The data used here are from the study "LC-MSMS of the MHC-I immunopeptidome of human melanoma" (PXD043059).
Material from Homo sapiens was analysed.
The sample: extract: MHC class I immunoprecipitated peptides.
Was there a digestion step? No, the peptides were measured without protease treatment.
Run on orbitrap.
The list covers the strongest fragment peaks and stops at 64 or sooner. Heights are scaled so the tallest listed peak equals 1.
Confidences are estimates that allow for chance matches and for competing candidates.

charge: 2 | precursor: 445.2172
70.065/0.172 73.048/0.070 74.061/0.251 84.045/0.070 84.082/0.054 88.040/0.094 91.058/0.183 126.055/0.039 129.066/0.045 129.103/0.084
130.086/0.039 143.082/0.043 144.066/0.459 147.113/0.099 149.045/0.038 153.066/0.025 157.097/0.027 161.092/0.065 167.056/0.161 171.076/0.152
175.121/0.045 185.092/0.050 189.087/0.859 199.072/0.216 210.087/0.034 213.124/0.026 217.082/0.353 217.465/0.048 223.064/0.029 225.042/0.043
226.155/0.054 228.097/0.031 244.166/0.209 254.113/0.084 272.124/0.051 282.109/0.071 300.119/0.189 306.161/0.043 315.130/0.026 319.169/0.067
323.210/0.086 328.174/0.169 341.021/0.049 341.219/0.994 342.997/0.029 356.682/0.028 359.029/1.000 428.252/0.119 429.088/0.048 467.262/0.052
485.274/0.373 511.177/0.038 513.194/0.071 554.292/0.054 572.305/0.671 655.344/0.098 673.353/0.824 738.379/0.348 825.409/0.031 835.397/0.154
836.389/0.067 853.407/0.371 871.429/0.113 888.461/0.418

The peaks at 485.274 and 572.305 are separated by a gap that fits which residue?
Measured gap 87.031 versus residue mass 87.032: a match to serine (S).

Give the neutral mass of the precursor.
888.420 Da; that is (m/z − 1.00728) times 2.

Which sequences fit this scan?
DTTSGSPPK (0.99)

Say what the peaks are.
m/z 147.113: y1
m/z 244.166: y2
m/z 341.219: y3
m/z 428.252: y4
m/z 485.274: y5
m/z 572.305: y6
m/z 673.353: y7
m/z 217.082: b2
m/z 129.103: y1-18
m/z 130.086: y1-17
m/z 226.155: y2-18
m/z 323.210: y3-18
m/z 467.262: y5-18
m/z 554.292: y6-18
m/z 655.344: y7-18
m/z 328.174: y7-18^2
m/z 199.072: b2-18
m/z 300.119: b3-18
m/z 88.040: a1
m/z 189.087: a2
m/z 157.097: internal-SP-28
m/z 185.092: internal-SP
m/z 70.065: imm. P
m/z 74.061: imm. T
m/z 84.082: imm. K-17

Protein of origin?
Apoptosis inhibitor 5 (API5, Q9BZZ5), residues 459 to 467.

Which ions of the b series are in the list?
b2.

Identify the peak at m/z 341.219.
The signal at m/z 341.219 corresponds to y3, namely the last 3 residues (PPK), charge 1+.

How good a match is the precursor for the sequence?
m/z (calc) = 445.2167; error = +1.1 ppm.